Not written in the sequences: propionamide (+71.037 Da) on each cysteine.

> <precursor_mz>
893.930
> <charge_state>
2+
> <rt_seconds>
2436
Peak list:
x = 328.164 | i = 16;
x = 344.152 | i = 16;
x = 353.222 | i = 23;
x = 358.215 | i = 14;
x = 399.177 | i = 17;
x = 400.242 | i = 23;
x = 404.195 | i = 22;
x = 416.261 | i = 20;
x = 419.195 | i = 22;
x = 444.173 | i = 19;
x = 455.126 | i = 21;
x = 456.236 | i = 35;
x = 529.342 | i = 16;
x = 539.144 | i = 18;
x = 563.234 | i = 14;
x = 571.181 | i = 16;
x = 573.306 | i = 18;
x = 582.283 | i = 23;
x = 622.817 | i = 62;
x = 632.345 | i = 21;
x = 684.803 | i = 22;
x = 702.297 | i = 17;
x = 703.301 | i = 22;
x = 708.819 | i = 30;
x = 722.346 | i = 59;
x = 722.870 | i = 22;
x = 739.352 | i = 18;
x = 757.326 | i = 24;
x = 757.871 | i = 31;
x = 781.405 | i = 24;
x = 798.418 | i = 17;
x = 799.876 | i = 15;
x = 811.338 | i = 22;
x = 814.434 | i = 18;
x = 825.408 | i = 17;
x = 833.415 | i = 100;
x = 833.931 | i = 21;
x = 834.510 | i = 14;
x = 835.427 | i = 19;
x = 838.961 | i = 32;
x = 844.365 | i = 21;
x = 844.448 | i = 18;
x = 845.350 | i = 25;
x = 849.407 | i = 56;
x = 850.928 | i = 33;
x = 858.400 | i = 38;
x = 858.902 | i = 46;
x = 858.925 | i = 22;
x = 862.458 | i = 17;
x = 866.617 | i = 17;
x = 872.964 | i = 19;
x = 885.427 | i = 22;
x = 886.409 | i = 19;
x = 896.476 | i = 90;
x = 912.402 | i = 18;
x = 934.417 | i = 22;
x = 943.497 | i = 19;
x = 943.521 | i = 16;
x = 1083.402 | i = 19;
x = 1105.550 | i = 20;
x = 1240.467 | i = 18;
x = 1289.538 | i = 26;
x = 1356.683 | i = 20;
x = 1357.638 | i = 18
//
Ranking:
- SGQASGGHYYSYIIQR (prob. 65%)
Labelled peaks: 344.152 [b4], 416.261 [y3], 529.342 [y4], 722.346 [y12^2+], 757.871 [y13^2+], 845.350 [b9], 885.427 [prec-17^2+], 1105.550 [y8], 1356.683 [y11]

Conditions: The specimen is from Homo sapiens. Peptides were produced with trypsin as the protease. Acquisition was done on timsTOF Pro.